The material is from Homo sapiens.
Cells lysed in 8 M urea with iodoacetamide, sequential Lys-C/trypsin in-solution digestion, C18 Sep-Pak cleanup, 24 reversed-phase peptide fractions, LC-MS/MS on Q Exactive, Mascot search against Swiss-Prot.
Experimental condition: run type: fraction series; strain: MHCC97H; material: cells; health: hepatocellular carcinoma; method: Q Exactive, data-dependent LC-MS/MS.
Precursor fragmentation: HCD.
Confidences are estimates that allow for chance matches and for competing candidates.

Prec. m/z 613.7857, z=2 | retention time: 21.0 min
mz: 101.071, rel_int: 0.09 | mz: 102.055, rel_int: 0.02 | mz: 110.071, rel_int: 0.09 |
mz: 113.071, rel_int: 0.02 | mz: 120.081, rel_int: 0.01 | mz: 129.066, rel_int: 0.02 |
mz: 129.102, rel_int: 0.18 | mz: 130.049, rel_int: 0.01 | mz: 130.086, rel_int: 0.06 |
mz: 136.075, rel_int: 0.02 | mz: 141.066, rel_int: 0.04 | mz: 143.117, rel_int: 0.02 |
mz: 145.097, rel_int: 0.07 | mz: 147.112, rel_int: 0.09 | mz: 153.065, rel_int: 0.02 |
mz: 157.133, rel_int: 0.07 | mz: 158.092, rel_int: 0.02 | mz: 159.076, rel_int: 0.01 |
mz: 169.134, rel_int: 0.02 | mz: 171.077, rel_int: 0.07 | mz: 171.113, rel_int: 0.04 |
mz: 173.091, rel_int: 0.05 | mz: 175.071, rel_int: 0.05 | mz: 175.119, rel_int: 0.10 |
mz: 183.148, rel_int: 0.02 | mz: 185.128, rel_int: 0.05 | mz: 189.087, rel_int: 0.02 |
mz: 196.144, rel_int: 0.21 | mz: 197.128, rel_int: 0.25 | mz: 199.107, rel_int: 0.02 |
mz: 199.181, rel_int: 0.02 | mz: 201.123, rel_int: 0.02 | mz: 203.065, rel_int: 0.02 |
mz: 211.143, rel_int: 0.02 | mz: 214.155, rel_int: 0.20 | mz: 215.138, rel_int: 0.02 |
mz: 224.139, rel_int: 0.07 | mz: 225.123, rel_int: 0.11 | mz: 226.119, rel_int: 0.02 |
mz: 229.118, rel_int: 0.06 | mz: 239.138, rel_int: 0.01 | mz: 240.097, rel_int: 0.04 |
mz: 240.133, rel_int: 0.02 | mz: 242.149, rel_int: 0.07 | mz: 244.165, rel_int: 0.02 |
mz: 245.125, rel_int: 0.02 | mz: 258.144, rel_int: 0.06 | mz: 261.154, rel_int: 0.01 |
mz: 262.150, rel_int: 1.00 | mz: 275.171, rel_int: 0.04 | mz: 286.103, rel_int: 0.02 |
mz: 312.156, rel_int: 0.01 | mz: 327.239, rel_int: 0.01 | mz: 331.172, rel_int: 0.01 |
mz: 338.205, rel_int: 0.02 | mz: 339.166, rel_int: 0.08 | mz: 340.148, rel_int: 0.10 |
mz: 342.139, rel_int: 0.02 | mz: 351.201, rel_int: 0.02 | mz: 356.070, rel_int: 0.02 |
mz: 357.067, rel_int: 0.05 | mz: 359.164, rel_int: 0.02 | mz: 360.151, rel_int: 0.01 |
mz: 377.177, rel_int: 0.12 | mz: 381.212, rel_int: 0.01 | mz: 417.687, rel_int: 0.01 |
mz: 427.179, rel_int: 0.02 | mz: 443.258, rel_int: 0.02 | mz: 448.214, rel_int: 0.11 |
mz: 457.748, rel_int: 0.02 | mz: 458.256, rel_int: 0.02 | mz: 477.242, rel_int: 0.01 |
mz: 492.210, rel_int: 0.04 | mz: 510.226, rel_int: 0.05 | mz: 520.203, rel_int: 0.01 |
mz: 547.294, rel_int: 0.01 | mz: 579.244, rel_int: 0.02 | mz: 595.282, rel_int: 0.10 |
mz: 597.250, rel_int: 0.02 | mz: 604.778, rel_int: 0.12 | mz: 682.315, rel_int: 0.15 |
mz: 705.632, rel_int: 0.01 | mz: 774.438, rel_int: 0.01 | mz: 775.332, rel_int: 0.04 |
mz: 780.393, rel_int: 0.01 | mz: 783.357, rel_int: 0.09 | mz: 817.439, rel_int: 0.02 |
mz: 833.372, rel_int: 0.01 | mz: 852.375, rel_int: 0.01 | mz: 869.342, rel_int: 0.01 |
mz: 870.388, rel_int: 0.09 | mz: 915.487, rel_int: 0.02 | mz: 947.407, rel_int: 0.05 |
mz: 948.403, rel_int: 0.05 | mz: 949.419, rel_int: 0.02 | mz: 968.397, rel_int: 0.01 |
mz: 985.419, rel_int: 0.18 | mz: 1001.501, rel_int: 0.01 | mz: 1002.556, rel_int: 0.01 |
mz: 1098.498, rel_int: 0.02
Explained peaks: 175.119 -> y1; 262.150 -> y2; 377.177 -> y3; 448.214 -> y4; 595.282 -> y5; 682.315 -> y6; 783.357 -> y7; 870.388 -> y8; 985.419 -> y9; 1098.498 -> y10; 242.149 -> b2; 158.092 -> y1-NH3; 245.125 -> y2-NH3; 359.164 -> y3-H2O; 360.151 -> y3-NH3; 852.375 -> y8-H2O; 968.397 -> y9-NH3; 224.139 -> b2-H2O; 225.123 -> b2-NH3; 339.166 -> b3-H2O; 340.148 -> b3-NH3; 427.179 -> b4-NH3; 833.372 -> b8-NH3; 947.407 -> b9-H2O; 101.071 -> a1; 214.155 -> a2; 604.778 -> p-H2O 2+; 171.077 -> internal ST-H2O; 175.071 -> internal DS-CO; 189.087 -> internal ST; 201.123 -> internal LD-CO; 203.065 -> internal DS; 229.118 -> internal LD; 120.081 -> Imm-F; 948.403 -> b9-H2O iso1
Putative IDs: {"QLDSTSFAN(+0.98)SR": "confident, 99%"}
Modifications: deamidation on N9; Explained intensity: 59%; Bond coverage: 10 of 10; From protein: Fatty acid synthase (FASN, P49327); Residues the ladder does not order: none